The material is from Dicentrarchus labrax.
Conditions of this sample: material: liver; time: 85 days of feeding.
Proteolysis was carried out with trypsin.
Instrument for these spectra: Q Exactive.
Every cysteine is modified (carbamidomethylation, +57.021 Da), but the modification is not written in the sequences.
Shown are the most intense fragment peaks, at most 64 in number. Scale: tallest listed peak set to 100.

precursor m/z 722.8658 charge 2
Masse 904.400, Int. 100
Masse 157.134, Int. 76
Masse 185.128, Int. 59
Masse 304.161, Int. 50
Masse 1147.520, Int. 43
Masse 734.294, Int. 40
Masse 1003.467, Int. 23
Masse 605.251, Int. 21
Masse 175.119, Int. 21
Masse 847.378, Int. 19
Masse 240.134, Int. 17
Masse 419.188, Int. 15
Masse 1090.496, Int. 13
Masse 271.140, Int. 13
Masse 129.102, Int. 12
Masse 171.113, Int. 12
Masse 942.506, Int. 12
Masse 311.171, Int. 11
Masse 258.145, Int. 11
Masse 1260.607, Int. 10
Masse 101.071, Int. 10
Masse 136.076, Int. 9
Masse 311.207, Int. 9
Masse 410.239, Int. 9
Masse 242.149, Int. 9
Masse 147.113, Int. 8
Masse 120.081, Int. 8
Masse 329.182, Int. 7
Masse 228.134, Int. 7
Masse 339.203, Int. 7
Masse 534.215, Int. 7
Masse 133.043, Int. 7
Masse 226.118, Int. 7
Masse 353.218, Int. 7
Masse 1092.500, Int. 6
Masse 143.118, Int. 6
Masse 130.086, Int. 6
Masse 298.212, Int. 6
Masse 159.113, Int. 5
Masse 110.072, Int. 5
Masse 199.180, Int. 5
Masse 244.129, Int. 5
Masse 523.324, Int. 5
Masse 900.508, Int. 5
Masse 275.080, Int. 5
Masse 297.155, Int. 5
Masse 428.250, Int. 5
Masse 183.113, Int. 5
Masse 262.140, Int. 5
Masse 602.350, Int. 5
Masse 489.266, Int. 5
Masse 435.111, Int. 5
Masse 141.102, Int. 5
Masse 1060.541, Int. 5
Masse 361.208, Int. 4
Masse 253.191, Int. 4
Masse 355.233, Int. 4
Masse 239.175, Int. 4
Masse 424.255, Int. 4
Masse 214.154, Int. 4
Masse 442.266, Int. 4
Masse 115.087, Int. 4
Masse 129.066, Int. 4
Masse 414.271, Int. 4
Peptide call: AILGSVGIEADDER, probability 99%
Precursor mass error: -2.4 ppm; Share of listed intensity explained: 70%; Bonds covered: 12 of 13; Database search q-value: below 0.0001; Organism: Dicentrarchus labrax
Identified fragments: 143.118: internal-LG-28; 157.134: a2; 171.113: internal-LG; 175.119: y1; 185.128: b2; 226.118: internal-GSV-18; 240.134: internal-LGS-18; 244.129: internal-GSV; 258.145: internal-LGS; 298.212: b3; 304.161: y2; 355.233: b4; 414.271: a5; 419.188: y3; 424.255: b5-18; 442.266: b5; 523.324: b6-18; 534.215: y4; 605.251: y5; 734.294: y6; 847.378: y7; 904.400: y8; 1003.467: y9; 1090.496: y10; 1147.520: y11; 1260.607: y12